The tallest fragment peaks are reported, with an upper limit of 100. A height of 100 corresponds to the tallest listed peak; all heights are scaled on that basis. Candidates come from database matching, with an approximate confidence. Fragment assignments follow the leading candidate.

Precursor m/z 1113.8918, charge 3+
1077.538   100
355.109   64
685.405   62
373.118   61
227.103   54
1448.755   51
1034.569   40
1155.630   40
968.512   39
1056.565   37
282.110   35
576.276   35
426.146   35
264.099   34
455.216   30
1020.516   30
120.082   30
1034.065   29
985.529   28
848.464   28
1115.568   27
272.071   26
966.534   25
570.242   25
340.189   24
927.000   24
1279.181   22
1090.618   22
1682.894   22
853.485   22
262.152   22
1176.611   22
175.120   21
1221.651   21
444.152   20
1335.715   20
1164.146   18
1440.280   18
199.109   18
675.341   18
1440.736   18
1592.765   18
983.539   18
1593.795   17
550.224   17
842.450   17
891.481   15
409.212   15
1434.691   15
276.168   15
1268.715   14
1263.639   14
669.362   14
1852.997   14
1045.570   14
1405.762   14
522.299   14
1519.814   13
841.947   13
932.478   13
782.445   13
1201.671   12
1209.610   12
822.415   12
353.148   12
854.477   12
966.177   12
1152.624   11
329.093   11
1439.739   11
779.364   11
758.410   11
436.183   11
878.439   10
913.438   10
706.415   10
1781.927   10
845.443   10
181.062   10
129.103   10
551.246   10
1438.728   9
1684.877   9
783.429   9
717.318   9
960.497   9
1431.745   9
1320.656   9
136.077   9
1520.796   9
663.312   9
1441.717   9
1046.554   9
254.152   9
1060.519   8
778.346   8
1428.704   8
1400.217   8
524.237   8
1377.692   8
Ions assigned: 175.120 [y1] | 262.152 [y2] | 685.405 [y6] | 848.464 [y7] | 985.529 [y8] | 1056.565 [y9] | 1155.630 [y10] | 1268.715 [y11] | 1405.762 [y12] | 1519.814 [y13] | 1682.894 [y14] | 841.947 [y14++] | 1781.927 [y15] | 891.481 [y15++] | 1852.997 [y16] | 927.000 [y16++] | 983.539 [y17++] | 1034.065 [y18++] | 1090.618 [y19++] | 1164.146 [y20++] | 1221.651 [y21++] | 1279.181 [y22++] | 1335.715 [y23++] | 1400.217 [y24++] | 1448.755 [y25++] | 272.071 [b2] | 373.118 [b3] | 444.152 [b4] | 968.512 [y8-NH3] | 1439.739 [y25-H2O++] | 355.109 [b3-H2O] | 426.146 [b4-H2O] | 199.109 [int PE-CO] | 227.103 [int PE] | 340.189 [int PEL] | 455.216 [int PELD] | 570.242 [int PELDD] | 120.082 [Imm-F] | 136.077 [Imm-Y] | 842.450 [y14++ iso1] | 1034.569 [y18++ iso1]
Plausible peptides:
* (pyro)-QC(cam)TAPELDDFLTLAVYNHIVAHYPINVSR - 99%
Precursor error: +4.2 ppm; Share of listed intensity explained: 54%; Bonds covered: 24 of 28; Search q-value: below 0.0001; Neutral mass: 3338.654 Da; Order not shown by the fragments: Q1-C2, P24-V27

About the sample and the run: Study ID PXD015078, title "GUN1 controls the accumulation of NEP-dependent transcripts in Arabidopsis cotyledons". Sample: Arabidopsis thaliana. Conditions of this sample: strain: Col-0; genotype: wild type; material: seedlings (cotyledons); treatment: none (no lincomycin); time: 6 days after sowing; extract: soluble protein fraction. Enzyme used for proteolysis: trypsin. Spectra from Q Exactive.